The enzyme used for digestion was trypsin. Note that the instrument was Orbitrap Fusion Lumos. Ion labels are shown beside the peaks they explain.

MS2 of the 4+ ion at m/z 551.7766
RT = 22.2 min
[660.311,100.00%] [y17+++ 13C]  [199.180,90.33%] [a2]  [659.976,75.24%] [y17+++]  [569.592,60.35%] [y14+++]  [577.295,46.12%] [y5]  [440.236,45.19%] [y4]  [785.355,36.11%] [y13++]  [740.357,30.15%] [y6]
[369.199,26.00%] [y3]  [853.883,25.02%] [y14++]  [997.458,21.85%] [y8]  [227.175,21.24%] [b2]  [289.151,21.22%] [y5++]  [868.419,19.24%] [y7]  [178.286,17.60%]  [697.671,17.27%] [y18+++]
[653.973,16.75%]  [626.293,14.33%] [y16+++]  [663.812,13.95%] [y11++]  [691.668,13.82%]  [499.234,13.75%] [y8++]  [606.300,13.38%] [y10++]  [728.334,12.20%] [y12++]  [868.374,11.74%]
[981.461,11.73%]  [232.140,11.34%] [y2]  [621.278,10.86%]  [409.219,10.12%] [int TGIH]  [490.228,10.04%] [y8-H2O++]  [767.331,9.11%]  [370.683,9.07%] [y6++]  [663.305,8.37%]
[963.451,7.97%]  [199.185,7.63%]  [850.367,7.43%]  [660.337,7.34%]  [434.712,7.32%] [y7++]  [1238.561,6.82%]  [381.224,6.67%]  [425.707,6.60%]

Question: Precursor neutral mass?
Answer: It comes to 2203.077 Da, via (m/z − 1.00728) × 4.

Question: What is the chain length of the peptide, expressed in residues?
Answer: The peptide has 19 residues.

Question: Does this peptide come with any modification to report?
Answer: Nope.

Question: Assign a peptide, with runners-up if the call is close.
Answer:
  LLTGIHNEDTIEQYHAHGR - 99%

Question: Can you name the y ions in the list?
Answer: y2, y3, y4, y5, y6, y7, y8, y10, y11, y12, y13, y14, y16, y17 and y18.

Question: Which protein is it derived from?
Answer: Argininosuccinate synthase (argG, Q8X9M0), residues 307 to 325.

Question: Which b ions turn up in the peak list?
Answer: b2.